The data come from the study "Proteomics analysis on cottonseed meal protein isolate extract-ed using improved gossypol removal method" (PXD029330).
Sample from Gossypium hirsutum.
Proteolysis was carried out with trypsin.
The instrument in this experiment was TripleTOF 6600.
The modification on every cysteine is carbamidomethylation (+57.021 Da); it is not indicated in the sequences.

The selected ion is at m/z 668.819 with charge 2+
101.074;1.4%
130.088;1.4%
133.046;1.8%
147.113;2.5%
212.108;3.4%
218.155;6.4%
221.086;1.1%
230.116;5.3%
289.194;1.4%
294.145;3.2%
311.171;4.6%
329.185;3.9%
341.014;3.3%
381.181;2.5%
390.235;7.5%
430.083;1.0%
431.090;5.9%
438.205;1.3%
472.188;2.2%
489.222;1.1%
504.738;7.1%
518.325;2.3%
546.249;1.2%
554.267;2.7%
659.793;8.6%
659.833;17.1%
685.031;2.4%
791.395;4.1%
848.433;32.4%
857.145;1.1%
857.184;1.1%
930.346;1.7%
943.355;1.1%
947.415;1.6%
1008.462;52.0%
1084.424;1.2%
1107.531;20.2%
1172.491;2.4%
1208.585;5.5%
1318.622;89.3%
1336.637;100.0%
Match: QTVCGCLQTAAK (0.99)
Mods: only the fixed ones
Calculated mass: 1335.6275 Da
Explained intensity: 61%
Bonds covered: 7 of 11
Neutral mass: 1335.623 Da
Order not shown by the fragments: C6-Q8, T9-A11
Peak annotations: y1 (147.113) | y4 (390.235) | y7 (791.395) | y8 (848.433) | y9 (1008.462) | y9^2 (504.738) | y10 (1107.531) | y10^2 (554.267) | y11 (1208.585) | b2 (230.116) | b3 (329.185) | b4 (489.222) | b8 (947.415) | y1-17 (130.088) | b3-18 (311.171) | b4-17 (472.188) | precursor (1336.637)